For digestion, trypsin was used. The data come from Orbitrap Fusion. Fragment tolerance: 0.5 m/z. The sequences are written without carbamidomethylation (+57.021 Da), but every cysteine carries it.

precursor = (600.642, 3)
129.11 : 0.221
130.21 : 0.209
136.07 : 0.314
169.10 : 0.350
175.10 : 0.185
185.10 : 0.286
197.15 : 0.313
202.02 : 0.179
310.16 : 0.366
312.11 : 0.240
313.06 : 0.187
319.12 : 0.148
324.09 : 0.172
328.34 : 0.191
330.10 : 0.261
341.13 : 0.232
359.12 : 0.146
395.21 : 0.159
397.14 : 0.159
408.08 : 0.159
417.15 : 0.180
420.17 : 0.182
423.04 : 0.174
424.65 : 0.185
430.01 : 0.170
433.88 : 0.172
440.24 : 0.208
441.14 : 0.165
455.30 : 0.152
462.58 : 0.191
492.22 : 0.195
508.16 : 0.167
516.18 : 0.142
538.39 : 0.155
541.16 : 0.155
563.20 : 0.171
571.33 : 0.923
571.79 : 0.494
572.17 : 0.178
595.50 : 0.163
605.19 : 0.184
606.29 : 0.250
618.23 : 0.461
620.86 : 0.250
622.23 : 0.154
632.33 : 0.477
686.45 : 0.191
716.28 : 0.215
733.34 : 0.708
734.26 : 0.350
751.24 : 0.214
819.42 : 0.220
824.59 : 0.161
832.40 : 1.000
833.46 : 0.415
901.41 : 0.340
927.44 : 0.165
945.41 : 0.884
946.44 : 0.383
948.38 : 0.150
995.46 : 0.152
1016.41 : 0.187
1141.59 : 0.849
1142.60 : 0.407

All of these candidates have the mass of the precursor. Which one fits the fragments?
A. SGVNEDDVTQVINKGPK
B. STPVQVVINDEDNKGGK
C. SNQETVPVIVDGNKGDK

C, namely SNQETVPVIVDGNKGDK. Matched b and y ions per candidate: 1 for A, 3 for B and 12 for C.

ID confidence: confident
Annotation:
m/z 319.12: y3
m/z 618.23: y6
m/z 733.34: y7
m/z 832.40: y8
m/z 417.15: y8 2+
m/z 945.41: y9
m/z 1141.59: y11
m/z 571.33: y11 2+
m/z 202.02: b2
m/z 330.10: b3
m/z 129.11: y1-H2O
m/z 716.28: y7-NH3
m/z 927.44: y9-H2O
m/z 312.11: b3-H2O
m/z 734.26: y7 isotope
m/z 833.46: y8 isotope
m/z 946.44: y9 isotope
m/z 1142.60: y11 isotope